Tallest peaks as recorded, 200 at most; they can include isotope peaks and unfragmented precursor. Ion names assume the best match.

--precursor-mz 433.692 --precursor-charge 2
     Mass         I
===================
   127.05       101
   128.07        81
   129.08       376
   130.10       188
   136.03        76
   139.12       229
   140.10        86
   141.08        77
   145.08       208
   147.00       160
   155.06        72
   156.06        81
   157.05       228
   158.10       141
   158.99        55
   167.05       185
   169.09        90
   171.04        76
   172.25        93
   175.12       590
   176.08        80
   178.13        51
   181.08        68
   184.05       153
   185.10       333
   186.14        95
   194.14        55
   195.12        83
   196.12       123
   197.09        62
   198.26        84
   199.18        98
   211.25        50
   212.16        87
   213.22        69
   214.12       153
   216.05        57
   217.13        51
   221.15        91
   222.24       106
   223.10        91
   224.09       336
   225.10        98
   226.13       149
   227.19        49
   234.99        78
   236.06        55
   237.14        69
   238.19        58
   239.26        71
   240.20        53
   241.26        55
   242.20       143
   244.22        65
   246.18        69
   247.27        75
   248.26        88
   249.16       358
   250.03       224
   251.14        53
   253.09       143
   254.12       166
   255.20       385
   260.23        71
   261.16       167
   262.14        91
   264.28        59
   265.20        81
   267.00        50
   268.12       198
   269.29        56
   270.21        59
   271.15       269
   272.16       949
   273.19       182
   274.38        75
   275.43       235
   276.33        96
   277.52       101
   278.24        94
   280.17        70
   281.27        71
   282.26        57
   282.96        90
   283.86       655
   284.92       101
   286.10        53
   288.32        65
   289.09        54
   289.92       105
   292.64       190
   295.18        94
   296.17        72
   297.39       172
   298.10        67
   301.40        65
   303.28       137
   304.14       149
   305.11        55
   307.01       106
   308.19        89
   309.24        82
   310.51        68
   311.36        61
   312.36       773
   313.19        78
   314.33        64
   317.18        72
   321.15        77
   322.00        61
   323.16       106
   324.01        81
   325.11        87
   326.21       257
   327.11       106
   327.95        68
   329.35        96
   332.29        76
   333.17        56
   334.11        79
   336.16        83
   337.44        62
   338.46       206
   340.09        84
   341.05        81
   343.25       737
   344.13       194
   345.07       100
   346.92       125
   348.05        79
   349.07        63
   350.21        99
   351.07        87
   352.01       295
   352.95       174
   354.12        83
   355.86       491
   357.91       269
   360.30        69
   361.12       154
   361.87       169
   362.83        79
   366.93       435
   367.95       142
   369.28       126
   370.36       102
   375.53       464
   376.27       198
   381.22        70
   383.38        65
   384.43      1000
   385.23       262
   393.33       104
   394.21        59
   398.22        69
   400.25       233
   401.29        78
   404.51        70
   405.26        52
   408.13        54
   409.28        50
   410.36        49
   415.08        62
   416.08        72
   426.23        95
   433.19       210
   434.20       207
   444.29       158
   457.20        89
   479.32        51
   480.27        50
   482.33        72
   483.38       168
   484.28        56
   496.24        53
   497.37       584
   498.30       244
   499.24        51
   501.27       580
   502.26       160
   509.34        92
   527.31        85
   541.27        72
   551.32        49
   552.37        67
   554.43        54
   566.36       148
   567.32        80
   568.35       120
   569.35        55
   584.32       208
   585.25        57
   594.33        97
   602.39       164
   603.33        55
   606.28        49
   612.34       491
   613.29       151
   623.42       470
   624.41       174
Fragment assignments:
175.12  y1
272.16  y2
527.31  y5
584.32  y6
282.96  b2
340.09  b3
185.10  b2-H3PO4
497.37  b6-H3PO4
594.33  b7-H3PO4
384.43  p-H3PO4(2+)
498.30  b6-H3PO4 isotope
585.25  y6 isotope
Peptide call: S(ph)DGAAIPR (strong, 90%) or S(ph)PTGTPAR (very weak, 5%)
Modifications: phosphorylation on S1
Chemical formula: C32H56N11O15P
Theoretical neutral mass: 865.3695 Da
Explained intensity: 15%
Source protein: SLIT-ROBO Rho GTPase-activating protein 3 (Srgap3, Q812A2)
Location: 858-865
Taxon: Mus musculus
Neutral mass: 865.369 Da
Residues whose order the peaks leave open: S1-D2, A4-I6

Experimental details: The sample analysed here came from Mus musculus. Instrument | Orbitrap Fusion Lumos. Expect fragment mass errors of up to 0.5 m/z.